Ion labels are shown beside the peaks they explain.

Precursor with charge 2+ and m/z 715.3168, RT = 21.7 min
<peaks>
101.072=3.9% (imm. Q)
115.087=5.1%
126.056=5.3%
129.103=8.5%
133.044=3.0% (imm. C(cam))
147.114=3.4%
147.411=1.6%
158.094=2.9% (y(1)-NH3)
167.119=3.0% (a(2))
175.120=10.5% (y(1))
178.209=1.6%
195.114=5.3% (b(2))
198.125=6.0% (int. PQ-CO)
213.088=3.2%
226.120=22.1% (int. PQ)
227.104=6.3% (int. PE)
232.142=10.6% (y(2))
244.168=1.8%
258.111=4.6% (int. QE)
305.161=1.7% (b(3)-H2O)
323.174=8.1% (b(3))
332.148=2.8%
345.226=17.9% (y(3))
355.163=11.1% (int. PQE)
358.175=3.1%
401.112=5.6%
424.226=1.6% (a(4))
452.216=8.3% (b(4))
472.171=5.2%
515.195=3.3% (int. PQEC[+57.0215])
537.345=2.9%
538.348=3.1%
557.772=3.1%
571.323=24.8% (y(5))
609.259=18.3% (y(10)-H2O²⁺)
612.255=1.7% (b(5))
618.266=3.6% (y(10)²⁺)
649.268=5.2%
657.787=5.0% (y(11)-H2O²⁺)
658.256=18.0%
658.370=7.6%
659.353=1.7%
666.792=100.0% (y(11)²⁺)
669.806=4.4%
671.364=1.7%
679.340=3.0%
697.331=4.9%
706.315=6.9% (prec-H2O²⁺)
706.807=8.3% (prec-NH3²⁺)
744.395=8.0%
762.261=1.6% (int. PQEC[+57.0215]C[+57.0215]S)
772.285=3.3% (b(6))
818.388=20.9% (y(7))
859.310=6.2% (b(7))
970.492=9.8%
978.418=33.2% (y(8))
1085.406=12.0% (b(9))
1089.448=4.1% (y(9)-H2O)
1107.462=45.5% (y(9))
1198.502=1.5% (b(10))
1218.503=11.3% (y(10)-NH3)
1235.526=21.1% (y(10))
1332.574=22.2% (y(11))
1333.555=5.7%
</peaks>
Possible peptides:
1) PPQEC[+57.0215]C[+57.0215]SPELGR: 99%
Theoretical neutral mass: 1428.6126 Da
Cleavages seen: 10 of 11
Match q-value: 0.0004
Measured neutral mass: 1428.619 Da
Residues the ladder does not order: P8-E9

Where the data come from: Conditions of this sample: run type: standard; material: synthetic tryptic peptide pool. Instrument: Orbitrap Fusion ETD (fragmentation by HCD). Origin: chemical peptide synthesis.